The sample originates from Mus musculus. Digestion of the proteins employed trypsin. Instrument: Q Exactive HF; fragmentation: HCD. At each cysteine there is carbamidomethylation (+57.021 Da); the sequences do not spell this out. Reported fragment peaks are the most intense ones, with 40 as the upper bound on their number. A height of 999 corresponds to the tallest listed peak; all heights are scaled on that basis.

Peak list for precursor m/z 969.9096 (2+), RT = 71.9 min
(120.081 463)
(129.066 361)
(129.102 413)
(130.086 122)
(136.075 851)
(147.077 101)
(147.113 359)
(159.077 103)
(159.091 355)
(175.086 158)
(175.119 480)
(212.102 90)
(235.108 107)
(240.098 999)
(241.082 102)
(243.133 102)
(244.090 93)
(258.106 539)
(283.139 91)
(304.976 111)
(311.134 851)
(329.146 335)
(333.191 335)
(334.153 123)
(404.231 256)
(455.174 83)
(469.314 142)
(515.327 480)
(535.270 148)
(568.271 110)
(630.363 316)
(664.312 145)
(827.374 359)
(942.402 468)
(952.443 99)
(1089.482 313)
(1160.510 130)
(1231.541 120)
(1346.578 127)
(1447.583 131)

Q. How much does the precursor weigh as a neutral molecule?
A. That works out to 1937.805 Da: (m/z − 1.00728) × 2.

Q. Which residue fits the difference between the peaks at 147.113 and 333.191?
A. The step is 186.078; tryptophan (W) has residue mass 186.079 and matches it.

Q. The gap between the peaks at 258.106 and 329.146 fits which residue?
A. The spacing comes out at 71.040. That corresponds to alanine (A), residue mass 71.037.

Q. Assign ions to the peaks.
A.
147.11 y1
333.19 y2
404.23 y3
535.27 y4
664.31 y5
827.37 y6
942.40 y7
1160.51 y9
1231.54 y10
1346.58 y11
258.11 b2
329.15 b3
129.10 y1-H2O
130.09 y1-NH3
240.10 b2-H2O
241.08 b2-NH3
311.13 b3-H2O
235.11 internal AY
120.08 imm F
136.08 imm Y
159.09 imm W

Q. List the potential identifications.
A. EQAYTDAAFN(deam)YEMAWK (confidence 99%)

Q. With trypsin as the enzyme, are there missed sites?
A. There are none.

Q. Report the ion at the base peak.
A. For m/z 240.098, the assignment is b2-H2O: the first 2 residues (EQ), charge 1+ after loss of water.

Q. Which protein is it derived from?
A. Tetratricopeptide repeat protein 21B (Ttc21b, Q0HA38), residues 1243 to 1258.

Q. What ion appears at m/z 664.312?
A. Identity of m/z 664.312: y5 - the last 5 residues (EMAWK), charge 1+.